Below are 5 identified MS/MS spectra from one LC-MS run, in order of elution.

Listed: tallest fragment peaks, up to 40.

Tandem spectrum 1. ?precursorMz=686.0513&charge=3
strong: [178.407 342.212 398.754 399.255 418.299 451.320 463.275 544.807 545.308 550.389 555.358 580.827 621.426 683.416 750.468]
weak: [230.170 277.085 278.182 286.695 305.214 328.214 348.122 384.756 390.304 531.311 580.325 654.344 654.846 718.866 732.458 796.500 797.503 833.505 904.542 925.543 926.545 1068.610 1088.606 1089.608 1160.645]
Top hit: [+304.2071]-IHQIEYAM[+15.9949]EAVK[+304.2071] 99%
Backbone bonds with an ion: 11 of 11
Peak annotations: 342.212 is b3^2, 451.320 is y1, 463.275 is b5^2, 550.389 is y2, 555.358 is b2, 621.426 is y3, 545.308 is b6^2 M+1, 418.299 is b1, 544.807 is b6^2, 398.754 is b4^2, 399.255 is b4^2 M+1, 750.468 is y4, 683.416 is b3, 925.543 is b5, 580.325 is b7^2, 833.505 is y5-CH4SO, 348.122 is internal AM[+15.9949]E, 277.085 is internal M[+15.9949]E, 278.182 is b2^2, 796.500 is b4, 904.542 is y6-CH4SO, 1089.608 is b6 M+1, 305.214 is tag ion, 1088.606 is b6, 390.304 is a1, 732.458 is y4-H2O

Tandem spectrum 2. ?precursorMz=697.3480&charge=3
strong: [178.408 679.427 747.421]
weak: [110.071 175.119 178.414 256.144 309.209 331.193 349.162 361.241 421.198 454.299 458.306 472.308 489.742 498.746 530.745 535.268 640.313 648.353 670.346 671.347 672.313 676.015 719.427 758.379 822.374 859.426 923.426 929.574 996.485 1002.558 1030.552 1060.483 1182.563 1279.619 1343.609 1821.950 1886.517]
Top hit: [+304.2071]-DDIVPWHTSM[+15.9949]QVADR 99%
Backbone bonds with an ion: 7 of 14
Peak annotations: 747.421 is b4, 648.353 is b3, 859.426 is y8-CH4SO, 535.268 is b2, 1279.619 is y11-CH4SO, 996.485 is y9-CH4SO, 110.071 is Imm-H, 923.426 is y8, 175.119 is y1, 758.379 is y7-CH4SO, 498.746 is y9-CH4SO^2, 1030.552 is b6, 530.745 is y9^2, 822.374 is y7, 1182.563 is y10-CH4SO, 672.313 is y11^2, 1002.558 is a6, 1060.483 is y9, 640.313 is y11-CH4SO^2, 1343.609 is y11, 421.198 is internal PWH, 676.015 is prec-CH4SO^3, 719.427 is a4, 671.347 is y6-CH4SO

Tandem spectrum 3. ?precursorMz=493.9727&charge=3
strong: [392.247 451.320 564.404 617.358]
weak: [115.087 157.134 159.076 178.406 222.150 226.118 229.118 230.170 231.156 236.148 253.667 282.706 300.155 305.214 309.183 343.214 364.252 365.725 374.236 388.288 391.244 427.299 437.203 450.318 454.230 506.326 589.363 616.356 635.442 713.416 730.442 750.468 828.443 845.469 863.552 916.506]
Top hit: [+304.2071]-SPQLDALK[+304.2071] 99%
Backbone bonds with an ion: 6 of 7
Peak annotations: 451.320 is y1, 617.358 is b3, 392.247 is b1, 564.404 is y2, 635.442 is y3, 750.468 is y4, 845.469 is b5, 226.118 is internal PQ, 229.118 is internal LD, 589.363 is a3, 916.506 is b6, 305.214 is tag ion, 454.230 is internal PQLD, 730.442 is b4, 300.155 is internal LDA, 713.416 is b4-NH3, 863.552 is y5, 282.706 is y2^2, 828.443 is b5-NH3, 364.252 is a1

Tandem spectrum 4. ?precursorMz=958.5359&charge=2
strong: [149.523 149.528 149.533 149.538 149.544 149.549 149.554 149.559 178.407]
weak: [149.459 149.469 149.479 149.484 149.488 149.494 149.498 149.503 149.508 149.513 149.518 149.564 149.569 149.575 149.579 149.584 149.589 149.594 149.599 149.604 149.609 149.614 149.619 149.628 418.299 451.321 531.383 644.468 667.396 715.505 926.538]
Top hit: [+304.2071]-ILIANTGM[+15.9949]DTDK[+304.2071] 90%
Backbone bonds with an ion: 6 of 11
Peak annotations: 926.538 is prec-CH4SO^2, 418.299 is b1, 531.383 is b2, 667.396 is y3, 644.468 is b3, 451.321 is y1, 715.505 is b4

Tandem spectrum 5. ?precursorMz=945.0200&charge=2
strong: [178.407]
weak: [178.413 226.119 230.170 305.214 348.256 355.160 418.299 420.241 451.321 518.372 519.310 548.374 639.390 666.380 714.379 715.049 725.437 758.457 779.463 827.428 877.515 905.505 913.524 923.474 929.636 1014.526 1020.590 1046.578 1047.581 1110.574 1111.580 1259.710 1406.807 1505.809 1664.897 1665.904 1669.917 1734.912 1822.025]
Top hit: [+304.2071]-DVFLPSVDNM[+15.9949]K[+304.2071] 90%
Backbone bonds with an ion: 6 of 10
Peak annotations: 666.380 is b3, 779.463 is b4, 451.321 is y1, 420.241 is b1, 1046.578 is y7-CH4SO, 519.310 is b2, 1110.574 is y7, 305.214 is tag ion, 827.428 is y4

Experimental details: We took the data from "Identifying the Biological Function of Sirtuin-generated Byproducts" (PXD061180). Species sampled: Homo sapiens. Conditions of this sample: strain: HCT116; material: cell lysate; extract: soluble fraction after 48-58 °C heat gradient; multiplexed treatments: water control, O-acetyl-ADP-ribose, ADP-ribose, nicotinamide, NAD, AMP (1 mM each). Digestion of the proteins employed trypsin. Tandem mass spectra were obtained on Orbitrap Fusion Lumos by means of HCD fragmentation.